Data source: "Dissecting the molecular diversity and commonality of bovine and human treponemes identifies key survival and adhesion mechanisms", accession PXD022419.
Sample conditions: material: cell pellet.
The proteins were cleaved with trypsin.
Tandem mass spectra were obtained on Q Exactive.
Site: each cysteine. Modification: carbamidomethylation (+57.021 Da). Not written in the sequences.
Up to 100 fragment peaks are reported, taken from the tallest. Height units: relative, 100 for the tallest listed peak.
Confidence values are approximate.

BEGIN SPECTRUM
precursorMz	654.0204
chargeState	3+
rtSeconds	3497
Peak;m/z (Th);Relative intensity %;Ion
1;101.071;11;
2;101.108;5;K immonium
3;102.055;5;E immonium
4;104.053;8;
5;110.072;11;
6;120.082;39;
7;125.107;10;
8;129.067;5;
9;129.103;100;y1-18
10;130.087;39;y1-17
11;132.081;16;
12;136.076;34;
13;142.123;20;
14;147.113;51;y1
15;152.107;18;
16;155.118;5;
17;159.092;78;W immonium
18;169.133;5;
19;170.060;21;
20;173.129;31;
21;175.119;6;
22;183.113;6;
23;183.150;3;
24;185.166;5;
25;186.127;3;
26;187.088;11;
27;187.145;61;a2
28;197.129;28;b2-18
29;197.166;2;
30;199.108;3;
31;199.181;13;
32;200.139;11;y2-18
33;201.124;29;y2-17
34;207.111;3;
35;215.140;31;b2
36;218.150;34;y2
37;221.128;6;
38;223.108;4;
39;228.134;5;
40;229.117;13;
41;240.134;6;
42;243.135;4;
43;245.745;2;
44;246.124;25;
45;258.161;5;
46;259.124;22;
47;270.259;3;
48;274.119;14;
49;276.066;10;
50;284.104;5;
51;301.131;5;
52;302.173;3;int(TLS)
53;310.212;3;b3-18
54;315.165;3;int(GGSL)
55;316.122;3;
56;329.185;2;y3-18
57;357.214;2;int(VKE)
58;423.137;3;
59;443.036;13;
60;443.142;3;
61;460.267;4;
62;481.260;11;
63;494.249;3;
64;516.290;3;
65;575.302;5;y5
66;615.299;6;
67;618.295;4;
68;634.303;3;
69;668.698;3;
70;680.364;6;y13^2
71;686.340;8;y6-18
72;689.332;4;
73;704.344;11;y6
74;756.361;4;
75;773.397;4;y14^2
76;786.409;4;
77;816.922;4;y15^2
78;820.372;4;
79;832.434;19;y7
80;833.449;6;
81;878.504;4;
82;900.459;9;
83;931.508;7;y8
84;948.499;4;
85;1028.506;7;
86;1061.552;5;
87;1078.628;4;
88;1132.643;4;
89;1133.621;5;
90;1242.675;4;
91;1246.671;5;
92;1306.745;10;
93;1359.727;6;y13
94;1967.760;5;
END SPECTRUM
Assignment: LTLSWNGGSLVKEDLEAK - very high, 99%
Modified residues: none; Elemental formula: C87H142N22O29; Theoretical neutral mass: 1959.0313 Da; Precursor error: +4.1 ppm; Bonds covered: 10 of 17; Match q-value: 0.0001; Order not shown by the fragments: L1-T2, N6-L10, D14-E16